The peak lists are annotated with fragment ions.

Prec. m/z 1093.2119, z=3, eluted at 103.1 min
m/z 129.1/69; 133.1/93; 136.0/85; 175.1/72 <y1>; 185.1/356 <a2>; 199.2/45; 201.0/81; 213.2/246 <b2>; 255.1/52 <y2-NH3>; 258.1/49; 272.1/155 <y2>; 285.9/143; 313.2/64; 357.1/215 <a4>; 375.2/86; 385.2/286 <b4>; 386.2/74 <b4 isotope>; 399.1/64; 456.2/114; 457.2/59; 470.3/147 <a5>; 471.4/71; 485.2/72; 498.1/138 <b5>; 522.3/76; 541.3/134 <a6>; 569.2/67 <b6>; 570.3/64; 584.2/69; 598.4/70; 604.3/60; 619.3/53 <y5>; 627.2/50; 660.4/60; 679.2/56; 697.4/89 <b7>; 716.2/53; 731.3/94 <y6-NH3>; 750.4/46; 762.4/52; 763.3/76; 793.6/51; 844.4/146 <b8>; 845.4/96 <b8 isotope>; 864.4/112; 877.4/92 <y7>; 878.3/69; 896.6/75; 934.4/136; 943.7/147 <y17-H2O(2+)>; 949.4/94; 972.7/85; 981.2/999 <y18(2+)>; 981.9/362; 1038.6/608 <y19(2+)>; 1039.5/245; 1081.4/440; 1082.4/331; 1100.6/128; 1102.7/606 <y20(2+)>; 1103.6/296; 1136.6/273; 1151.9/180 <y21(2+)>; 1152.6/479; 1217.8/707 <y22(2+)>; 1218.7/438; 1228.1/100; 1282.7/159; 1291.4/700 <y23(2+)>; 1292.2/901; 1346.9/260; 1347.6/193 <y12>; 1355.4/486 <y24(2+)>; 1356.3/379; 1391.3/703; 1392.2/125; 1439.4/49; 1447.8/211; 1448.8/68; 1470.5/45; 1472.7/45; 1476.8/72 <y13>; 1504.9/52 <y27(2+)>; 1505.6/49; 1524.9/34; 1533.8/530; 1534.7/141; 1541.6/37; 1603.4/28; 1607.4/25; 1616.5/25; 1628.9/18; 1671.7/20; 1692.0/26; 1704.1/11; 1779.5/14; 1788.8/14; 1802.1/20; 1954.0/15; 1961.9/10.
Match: IVGDLAQFMVQN[+0.9840]GLSRAEAEAQAEELSFPR
Confidence in the match: 85%
Alternative assignments: none of these [15%]
Modified residues: deamidation on N12; Calculated mass: 3276.6085 Da; Mass error: +1.6 ppm; Explained intensity: 43%; Bond coverage: 17 of 29; Measured neutral mass: 3276.614 Da

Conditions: The proteins had been digested by trypsin. Data were collected with HCD fragmentation on Orbitrap Fusion. Expect fragment mass errors of up to 0.5 m/z.